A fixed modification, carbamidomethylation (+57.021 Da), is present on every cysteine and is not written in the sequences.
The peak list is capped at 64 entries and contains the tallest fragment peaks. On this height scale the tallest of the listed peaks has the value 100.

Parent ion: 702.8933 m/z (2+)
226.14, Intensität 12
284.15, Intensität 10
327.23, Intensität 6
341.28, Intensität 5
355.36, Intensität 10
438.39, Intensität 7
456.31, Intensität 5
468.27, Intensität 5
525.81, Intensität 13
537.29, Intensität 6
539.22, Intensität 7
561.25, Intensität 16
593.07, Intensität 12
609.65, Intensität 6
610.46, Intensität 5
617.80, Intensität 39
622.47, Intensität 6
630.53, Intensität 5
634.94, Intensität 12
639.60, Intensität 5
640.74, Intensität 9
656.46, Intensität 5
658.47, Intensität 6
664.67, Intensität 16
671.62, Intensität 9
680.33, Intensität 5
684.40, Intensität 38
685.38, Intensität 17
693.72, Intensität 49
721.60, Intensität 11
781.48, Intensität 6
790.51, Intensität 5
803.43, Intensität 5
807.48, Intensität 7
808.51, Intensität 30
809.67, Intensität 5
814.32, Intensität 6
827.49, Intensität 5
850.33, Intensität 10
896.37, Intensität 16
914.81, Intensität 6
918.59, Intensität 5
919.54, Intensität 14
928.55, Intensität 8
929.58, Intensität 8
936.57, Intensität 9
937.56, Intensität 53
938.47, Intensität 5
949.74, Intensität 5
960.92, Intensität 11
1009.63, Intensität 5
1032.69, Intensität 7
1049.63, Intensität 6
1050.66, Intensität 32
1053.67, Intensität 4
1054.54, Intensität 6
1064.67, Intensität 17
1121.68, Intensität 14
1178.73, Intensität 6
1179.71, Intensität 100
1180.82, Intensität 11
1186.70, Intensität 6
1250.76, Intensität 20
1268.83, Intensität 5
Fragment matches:
- 226.14: y2
- 284.15: b3
- 327.23: a4
- 341.28: y3
- 355.36: b4
- 456.31: y4
- 468.27: b5
- 525.81: y9^2
- 561.25: y10^2
- 617.80: y11^2
- 622.47: y5
- 656.46: a7
- 684.40: b7
- 685.38: b7 iso1
- 693.72: precursor-H2O^2
- 721.60: y6
- 790.51: y7-H2O
- 808.51: y7
- 809.67: y7 iso1
- 919.54: y8-H2O
- 937.56: y8
- 938.47: y8 iso1
- 949.74: b9
- 1032.69: y9-H2O
- 1050.66: y9
- 1064.67: b10
- 1121.68: y10
- 1179.71: b11
- 1180.82: b11 iso1
- 1250.76: b12
Possible sequences:
* GLLAIESVR[+10.0083]DDAK[+8.0142], 99%
Precursor mass error: -1.3 ppm | Share of listed intensity explained: 70% | Bonds covered: 11 of 12 | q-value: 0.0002 | From protein: Putative dipeptidase SAV1751 (SAV1751, Q7A2R1) | Organism: Staphylococcus aureus | Order taken from the database: G1-L2

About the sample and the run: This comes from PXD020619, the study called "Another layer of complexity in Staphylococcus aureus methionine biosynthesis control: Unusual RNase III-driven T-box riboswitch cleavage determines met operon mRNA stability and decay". The sample was sourced from Staphylococcus aureus subsp. aureus str. Newman. Proteins were digested with trypsin. Tandem mass spectra were obtained by CID. Expect fragment mass errors of up to 0.5 m/z.